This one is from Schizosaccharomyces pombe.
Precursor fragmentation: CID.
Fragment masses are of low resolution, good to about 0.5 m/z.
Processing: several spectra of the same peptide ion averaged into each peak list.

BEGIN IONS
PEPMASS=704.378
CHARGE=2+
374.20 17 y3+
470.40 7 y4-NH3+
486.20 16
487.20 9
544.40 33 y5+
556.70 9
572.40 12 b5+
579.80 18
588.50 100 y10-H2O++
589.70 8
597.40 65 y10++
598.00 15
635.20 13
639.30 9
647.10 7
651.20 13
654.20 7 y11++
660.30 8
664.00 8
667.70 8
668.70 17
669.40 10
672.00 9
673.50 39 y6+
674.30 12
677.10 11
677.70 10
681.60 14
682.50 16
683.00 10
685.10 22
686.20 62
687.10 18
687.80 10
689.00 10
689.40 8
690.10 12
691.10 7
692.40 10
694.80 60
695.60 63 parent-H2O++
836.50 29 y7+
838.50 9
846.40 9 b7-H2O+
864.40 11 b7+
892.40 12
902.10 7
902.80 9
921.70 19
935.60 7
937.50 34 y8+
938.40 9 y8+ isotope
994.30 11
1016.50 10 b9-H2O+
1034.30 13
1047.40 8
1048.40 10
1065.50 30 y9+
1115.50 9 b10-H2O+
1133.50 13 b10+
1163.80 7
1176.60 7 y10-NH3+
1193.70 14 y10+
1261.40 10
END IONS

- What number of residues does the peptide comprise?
  12 residues long.

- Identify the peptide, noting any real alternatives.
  {"TIQQTYEGLVQK": "very high, 99%"}

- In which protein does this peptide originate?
  Uncharacterized protein C18G6.01c (SPAC18G6.01c, Q10102), residues 48 to 59.

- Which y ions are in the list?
  y3, y5, y6, y7, y8, y9, y10 and y11.

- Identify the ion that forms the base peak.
  That's y10-H2O++ at m/z 588.50, in other words the last 10 residues (QQTYEGLVQK), charge 2+ after loss of water.